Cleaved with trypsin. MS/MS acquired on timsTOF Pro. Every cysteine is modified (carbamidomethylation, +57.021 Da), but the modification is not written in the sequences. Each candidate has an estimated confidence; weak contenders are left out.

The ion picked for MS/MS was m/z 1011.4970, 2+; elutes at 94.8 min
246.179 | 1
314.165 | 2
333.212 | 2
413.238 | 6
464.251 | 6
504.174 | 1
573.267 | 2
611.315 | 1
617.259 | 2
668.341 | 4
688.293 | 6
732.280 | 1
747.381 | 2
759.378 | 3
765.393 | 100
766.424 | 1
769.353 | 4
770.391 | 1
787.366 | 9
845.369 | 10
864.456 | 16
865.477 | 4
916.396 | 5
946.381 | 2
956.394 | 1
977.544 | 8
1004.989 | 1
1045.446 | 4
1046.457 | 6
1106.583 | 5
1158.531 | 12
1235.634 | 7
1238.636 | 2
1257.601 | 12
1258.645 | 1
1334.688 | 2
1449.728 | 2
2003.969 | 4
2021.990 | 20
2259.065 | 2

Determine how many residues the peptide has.
18 amino acid residues.

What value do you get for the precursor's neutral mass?
M = (m/z − 1.00728) × 2 = 2020.979 Da.

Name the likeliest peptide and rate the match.
AELVCDVEELVPGFMSVK (confident)

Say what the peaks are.
246.179 y2; 333.212 y3; 464.251 y4; 611.315 y5; 668.341 y6; 765.393 y7; 864.456 y8; 977.544 y9; 1106.583 y10; 1235.634 y11; 1334.688 y12; 1449.728 y13; 314.165 b3; 413.238 b4; 573.267 b5; 688.293 b6; 787.366 b7; 916.396 b8; 1045.446 b9; 1158.531 b10; 1257.601 b11; 747.381 y7-H2O; 769.353 b7-H2O; 2021.990 p; 504.174 internal-CDVE

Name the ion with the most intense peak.
The ion at m/z 765.393 is y7, corresponding to the last 7 residues (PGFMSVK), charge 1+.

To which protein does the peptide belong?
Ig-like domain-containing protein (A0A673XTB1, Salmo trutta), residues 383 to 400 (other genes whose proteins hold it: 2).

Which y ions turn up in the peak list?
y2, y3, y4, y5, y6, y7, y8, y9, y10, y11, y12 and y13.

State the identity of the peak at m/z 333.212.
That peak, m/z 333.212, is y3: the last 3 residues (SVK), charge 1+.